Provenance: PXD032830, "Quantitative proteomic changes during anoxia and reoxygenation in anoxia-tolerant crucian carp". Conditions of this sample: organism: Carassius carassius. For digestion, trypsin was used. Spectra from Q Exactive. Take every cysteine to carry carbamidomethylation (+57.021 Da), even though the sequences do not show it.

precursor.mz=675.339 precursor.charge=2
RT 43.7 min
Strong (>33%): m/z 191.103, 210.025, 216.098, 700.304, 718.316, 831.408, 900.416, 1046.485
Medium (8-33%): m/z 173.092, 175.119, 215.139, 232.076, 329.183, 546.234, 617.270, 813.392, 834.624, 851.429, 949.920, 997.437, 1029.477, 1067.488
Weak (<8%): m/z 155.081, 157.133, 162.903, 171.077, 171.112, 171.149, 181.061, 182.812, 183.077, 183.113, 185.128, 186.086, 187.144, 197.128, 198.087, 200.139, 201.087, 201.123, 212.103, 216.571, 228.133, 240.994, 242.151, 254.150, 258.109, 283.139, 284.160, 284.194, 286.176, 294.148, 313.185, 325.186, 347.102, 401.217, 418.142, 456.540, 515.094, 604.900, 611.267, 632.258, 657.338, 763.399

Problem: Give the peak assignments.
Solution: y2-H2O (173.092), b2-NH3 (183.113), internal TL-CO (187.144), y2 (191.103), internal TL-H2O (197.128), internal SQ-H2O (198.087), b2 (200.139), internal LS (201.123), internal TL (215.139), internal SQ (216.098), internal AC (232.076), internal QI (242.151), internal ADA (258.109), y3-H2O (286.176), internal LSQ (329.183), internal CAD (347.102), internal ACAD (418.142), b5 (546.234), b6 (617.270), b7-H2O (700.304), b7 (718.316), b8-H2O (813.392), b8 (831.408), b9-H2O (900.416), b10-NH3 (1029.477), b10 (1046.485)

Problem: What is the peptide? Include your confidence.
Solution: {"KACADATLSQITA": "99%"}

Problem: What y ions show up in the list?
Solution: y2.

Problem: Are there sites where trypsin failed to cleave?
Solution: Yes, 1; the enzyme did not cut after K1.